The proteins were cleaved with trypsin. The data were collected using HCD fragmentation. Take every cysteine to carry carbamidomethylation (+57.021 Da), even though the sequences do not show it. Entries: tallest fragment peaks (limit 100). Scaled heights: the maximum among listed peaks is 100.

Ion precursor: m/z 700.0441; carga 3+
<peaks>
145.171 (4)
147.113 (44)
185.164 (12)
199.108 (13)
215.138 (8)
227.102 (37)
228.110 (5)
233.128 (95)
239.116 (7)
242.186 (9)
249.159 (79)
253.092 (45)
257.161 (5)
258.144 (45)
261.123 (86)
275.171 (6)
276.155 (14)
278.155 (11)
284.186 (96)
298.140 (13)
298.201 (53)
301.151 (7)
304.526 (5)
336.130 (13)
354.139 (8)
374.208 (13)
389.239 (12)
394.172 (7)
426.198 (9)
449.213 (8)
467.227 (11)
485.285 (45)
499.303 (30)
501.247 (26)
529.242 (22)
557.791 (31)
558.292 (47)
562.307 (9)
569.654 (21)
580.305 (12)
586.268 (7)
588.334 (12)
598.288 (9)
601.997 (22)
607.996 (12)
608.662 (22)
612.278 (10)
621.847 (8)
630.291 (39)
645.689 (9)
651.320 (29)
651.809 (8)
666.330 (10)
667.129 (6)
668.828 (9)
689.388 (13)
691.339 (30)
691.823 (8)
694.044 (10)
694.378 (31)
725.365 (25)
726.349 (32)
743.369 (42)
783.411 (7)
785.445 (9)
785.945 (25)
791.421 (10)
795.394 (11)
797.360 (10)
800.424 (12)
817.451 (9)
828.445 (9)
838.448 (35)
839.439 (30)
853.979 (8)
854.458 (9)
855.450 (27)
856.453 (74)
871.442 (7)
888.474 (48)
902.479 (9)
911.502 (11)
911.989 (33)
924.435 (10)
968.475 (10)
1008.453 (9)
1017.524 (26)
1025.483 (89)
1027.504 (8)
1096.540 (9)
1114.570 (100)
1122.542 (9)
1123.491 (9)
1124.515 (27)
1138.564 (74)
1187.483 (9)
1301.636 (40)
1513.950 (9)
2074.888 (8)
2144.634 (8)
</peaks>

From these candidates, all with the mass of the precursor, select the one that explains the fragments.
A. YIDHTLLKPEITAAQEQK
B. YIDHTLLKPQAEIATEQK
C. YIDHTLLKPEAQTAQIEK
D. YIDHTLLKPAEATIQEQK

C. A count of matched b and y ions gives 14 for A, 14 for B, 21 for C and 14 for D.

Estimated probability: 0.99
Identified fragments: 147.113 (y1), 249.159 (a2), 258.144 (y2-18), 276.155 (y2), 298.140 (internal PEA), 301.151 (internal AQT), 336.130 (internal DHT-18), 354.139 (internal DHT), 389.239 (y3), 426.198 (internal PEAQ), 467.227 (internal IDHT), 501.247 (a4), 529.242 (b4), 557.791 (y10^2), 569.654 (y15^3), 588.334 (y5), 598.288 (internal PEAQTA), 607.996 (y16^3), 612.278 (b5-18), 621.847 (y11^2), 630.291 (b5), 645.689 (y17^3), 689.388 (y6), 694.044 (precursor-18^3), 694.378 (precursor-17^3), 725.365 (b6-18), 743.369 (b6), 785.445 (y14^2), 791.421 (b14^2), 800.424 (y7-17), 817.451 (y7), 838.448 (b7-18), 853.979 (y15^2), 855.450 (b15^2), 856.453 (b7), 871.442 (y8-17), 888.474 (y8), 902.479 (y16-18^2), 911.502 (y16^2), 911.989 (b16^2), 1017.524 (y9), 1114.570 (y10)